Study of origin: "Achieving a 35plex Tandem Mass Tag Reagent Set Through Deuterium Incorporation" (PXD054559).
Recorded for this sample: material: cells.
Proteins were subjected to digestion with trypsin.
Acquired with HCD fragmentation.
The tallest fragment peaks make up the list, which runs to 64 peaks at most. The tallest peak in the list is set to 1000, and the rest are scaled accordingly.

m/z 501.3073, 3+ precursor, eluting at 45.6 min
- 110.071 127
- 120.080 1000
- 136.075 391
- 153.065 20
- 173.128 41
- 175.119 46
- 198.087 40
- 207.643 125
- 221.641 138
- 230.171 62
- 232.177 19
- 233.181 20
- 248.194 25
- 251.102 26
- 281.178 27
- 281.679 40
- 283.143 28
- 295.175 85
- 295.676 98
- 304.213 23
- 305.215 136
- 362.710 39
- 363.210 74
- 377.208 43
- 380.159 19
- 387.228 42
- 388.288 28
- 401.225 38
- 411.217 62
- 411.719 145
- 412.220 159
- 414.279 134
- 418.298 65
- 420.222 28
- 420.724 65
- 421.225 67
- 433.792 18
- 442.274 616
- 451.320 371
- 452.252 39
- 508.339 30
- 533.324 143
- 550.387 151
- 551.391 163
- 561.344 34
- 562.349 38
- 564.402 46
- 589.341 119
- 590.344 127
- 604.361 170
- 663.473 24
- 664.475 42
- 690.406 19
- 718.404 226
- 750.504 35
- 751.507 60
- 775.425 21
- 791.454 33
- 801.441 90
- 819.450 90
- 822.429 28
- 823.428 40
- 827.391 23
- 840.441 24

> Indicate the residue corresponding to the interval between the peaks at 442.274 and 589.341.
Difference 147.067, in line with phenylalanine (F) (residue mass 147.068).

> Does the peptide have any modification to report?
Yes, this peptide carries a TMTpro tag on the N-terminus and a TMTpro tag on K7.

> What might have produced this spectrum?
[TMTpro]-HFYSLVK[TMTpro]
Estimated confidence: 0.99

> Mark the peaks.
110.071: immonium H, 120.080: immonium F, 136.075: immonium Y, 221.641: b(1)++, 251.102: internal YS, 295.175: b(2)++, 305.215: tag ion, 411.217: b(4)-H2O++, 414.279: a(1), 420.222: b(4)++, 442.274: b(1), 451.320: y(1), 550.387: y(2), 561.344: a(2), 589.341: b(2), 663.473: y(3), 750.504: y(4)

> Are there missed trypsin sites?
Count: 0.